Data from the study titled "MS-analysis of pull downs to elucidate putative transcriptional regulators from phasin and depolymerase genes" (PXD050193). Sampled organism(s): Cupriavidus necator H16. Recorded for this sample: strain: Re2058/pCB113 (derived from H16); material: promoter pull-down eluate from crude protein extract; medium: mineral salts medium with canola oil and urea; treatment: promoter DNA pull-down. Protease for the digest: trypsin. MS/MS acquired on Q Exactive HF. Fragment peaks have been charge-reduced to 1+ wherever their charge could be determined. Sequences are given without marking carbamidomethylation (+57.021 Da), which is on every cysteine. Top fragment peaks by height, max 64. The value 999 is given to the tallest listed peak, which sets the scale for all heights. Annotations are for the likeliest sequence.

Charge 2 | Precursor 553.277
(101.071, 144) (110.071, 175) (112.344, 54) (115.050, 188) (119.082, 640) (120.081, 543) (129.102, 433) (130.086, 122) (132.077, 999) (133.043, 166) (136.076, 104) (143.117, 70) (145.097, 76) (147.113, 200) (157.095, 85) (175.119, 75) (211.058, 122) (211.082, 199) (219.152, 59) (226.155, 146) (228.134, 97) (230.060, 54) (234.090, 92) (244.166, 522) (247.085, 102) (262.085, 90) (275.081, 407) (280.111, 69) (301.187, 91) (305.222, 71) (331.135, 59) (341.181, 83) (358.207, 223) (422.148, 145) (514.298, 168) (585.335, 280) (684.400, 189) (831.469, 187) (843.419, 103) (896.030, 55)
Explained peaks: 147.11 is y1 +K; 244.17 is y2 +P; 358.21 is y3 +N; 514.30 is y5 +GV; 585.34 is y6 +A; 684.40 is y7 +V; 831.47 is y8 +F; 275.08 is b2 +NC; 422.15 is b3 +F; 129.10 is y1-H2O; 130.09 is y1-NH3; 226.16 is y2-H2O; 341.18 is y3-NH3; 247.09 is a2; 157.10 is internal GV; 228.13 is internal VAG; 120.08 is imm(F); 133.04 is imm(C(cam))
Proposed peptide: NCFVAGVNPK
Match confidence: 99%
PTMs: only the fixed ones
Formula: C48H76N14O14S
Theoretical neutral mass: 1104.5386 Da
Share of listed intensity explained: 53%
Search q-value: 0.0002
From protein: Succinate--CoA ligase [ADP-forming] subunit alpha (sucD, Q0KE74)
Protein's organism: Cupriavidus necator